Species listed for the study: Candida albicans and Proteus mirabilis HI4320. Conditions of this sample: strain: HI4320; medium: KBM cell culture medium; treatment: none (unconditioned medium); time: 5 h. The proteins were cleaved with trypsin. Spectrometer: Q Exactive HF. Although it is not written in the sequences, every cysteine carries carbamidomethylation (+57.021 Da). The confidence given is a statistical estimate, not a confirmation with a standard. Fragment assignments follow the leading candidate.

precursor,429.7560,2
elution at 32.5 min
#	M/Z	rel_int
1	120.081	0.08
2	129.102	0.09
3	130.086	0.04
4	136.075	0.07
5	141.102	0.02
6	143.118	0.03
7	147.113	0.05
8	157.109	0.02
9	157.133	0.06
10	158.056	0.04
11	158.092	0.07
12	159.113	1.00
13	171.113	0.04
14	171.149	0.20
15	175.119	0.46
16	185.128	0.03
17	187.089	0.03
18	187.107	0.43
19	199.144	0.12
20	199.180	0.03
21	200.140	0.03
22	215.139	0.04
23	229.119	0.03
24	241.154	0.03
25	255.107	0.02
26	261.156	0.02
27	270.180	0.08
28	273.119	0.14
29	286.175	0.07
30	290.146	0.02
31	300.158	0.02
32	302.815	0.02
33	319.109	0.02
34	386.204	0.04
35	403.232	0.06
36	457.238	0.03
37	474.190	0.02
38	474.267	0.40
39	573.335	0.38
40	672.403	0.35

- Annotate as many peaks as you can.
  175.119 is y1; 290.146 is y2; 403.232 is y3; 474.267 is y4; 573.335 is y5; 672.403 is y6; 187.107 is b2; 286.175 is b3; 157.109 is y1-H2O; 158.092 is y1-NH3; 273.119 is y2-NH3; 386.204 is y3-NH3; 457.238 is y4-NH3; 159.113 is a2; 143.118 is internal VA-CO; 157.133 is internal AI-CO; 171.113 is internal VA; 171.149 is internal VV-CO; 185.128 is internal AI; 199.144 is internal VV; 229.119 is internal ID; 270.180 is internal VVA; 300.158 is internal AID

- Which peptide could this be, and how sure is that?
  SVVVAIDR [99%]